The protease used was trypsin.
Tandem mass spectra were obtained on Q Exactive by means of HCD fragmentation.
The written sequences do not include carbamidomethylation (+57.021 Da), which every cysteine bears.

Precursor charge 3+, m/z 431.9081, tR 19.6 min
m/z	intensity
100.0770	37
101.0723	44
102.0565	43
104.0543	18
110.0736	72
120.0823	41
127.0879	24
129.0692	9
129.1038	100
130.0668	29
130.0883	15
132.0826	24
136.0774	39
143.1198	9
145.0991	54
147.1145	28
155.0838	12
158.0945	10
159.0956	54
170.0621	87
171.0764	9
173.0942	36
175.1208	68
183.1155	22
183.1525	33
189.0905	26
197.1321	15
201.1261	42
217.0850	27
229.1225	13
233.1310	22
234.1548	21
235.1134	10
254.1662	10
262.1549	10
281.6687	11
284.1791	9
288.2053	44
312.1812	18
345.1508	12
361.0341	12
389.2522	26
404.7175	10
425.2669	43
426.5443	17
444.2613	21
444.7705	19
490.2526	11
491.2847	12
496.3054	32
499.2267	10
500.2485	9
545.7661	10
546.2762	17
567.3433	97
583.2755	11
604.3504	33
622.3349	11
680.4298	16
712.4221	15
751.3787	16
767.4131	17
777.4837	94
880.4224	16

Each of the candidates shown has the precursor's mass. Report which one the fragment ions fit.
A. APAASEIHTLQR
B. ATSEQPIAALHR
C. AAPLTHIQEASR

Choose B, ATSEQPIAALHR.

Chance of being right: 0.99
Ions assigned: Q immonium 101.07, E immonium 102.06, H immonium 110.07, a(2) 145.10, b(2)-H2O 155.08, y(1)-NH3 158.09, b(2) 173.09, y(1) 175.12, y(2) 312.18, y(3) 425.27, y(4) 496.31, y(5) 567.34, y(6) 680.43, y(7) 777.48